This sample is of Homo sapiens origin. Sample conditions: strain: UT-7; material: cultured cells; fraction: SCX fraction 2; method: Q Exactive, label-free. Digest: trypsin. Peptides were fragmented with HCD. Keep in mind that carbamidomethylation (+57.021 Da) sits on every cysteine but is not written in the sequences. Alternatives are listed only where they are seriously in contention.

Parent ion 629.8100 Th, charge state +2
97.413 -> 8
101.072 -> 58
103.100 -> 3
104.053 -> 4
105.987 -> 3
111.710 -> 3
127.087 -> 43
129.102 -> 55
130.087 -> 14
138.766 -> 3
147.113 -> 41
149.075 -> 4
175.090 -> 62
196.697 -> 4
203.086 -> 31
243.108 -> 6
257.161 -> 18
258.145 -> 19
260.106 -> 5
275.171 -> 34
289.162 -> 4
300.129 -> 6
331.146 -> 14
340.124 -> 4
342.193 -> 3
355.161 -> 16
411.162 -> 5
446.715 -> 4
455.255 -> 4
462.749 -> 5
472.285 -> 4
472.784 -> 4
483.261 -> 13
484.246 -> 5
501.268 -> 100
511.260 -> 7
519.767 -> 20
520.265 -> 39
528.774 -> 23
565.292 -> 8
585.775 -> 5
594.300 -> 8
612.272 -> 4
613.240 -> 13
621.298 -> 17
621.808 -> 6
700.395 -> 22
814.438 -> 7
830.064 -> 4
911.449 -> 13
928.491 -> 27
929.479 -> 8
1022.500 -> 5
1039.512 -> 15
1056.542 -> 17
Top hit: AMQNNAKPEQK (very strong, 99%)
Mods: none
Formula: C51H87N17O18S
Error: -6.4 ppm
Matched intensity: 83%
Source protein: Proteasomal ubiquitin receptor ADRM1 (ADRM1, Q16186)
Observed mass: 1257.605 Da
Residues whose order the peaks leave open: A6-K7, P8-E9
Peaks accounted for: imm(Q) 101.07 | imm(M) 104.05 | y1-H2O 129.10 | y1-NH3 130.09 | y1 147.11 | a2 175.09 | b2 203.09 | internal QN 243.11 | y2-H2O 257.16 | y2-NH3 258.15 | internal MQ 260.11 | y2 275.17 | internal NNA 300.13 | b3 331.15 | y6-NH3^2 342.19 | internal PEQ 355.16 | y4-H2O 483.26 | y4-NH3 484.25 | y4 501.27 | y9-H2O^2 519.77 | y9-NH3^2 520.27 | y9^2 528.77 | y10-NH3^2 585.78 | y10^2 594.30 | b6-NH3 613.24 | parent-NH3^2 621.30 | y6 700.40 | y7 814.44 | y8-NH3 911.45 | y8 928.49 | y9-NH3 1039.51 | y9 1056.54